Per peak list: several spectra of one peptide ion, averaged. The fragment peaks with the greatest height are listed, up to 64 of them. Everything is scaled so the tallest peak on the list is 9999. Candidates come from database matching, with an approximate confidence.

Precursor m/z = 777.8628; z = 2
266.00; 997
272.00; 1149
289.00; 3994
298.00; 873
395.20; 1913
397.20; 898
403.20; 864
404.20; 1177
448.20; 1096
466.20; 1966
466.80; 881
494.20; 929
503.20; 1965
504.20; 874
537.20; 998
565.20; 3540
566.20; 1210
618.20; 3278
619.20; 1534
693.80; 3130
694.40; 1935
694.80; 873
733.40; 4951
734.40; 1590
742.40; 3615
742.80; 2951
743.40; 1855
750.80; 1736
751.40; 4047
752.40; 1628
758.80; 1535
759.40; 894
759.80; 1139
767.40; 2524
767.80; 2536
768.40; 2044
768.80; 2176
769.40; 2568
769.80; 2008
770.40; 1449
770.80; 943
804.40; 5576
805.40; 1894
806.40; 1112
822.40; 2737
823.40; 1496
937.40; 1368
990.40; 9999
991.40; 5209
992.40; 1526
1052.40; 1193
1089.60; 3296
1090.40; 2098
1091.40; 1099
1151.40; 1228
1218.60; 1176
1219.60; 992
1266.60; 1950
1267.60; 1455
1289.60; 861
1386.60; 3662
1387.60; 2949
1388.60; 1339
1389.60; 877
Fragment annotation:
289.00,y2
404.20,y3
503.20,y4
618.20,y5
733.40,y6
804.40,y7
990.40,y8
1089.60,y9
1218.60,y10
1289.60,y11
1386.60,y12
693.80,y12^2
742.40,y13^2
266.00,b3
466.20,b5
565.20,b6
751.40,b7
822.40,b8
937.40,b9
1052.40,b10
1151.40,b11
1266.60,b12
448.20,b5-18
537.20,a6
504.20,y4 13C
566.20,b6 13C
619.20,y5 13C
734.40,y6 13C
752.40,b7 13C
805.40,y7 13C
823.40,b8 13C
991.40,y8 13C
1090.40,y9 13C
1219.60,y10 13C
1267.60,b12 13C
1387.60,y12 13C
Best candidate: APPAEVWADDVDNR - 0.99
Elemental formula: C67H99N19O24; Matched intensity: 68%; Bond coverage: 12 of 13; Order taken from the database: N13-R14

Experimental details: The sample comes from Danio rerio. The fragments were produced by CID. Fragment tolerance: 0.5 m/z.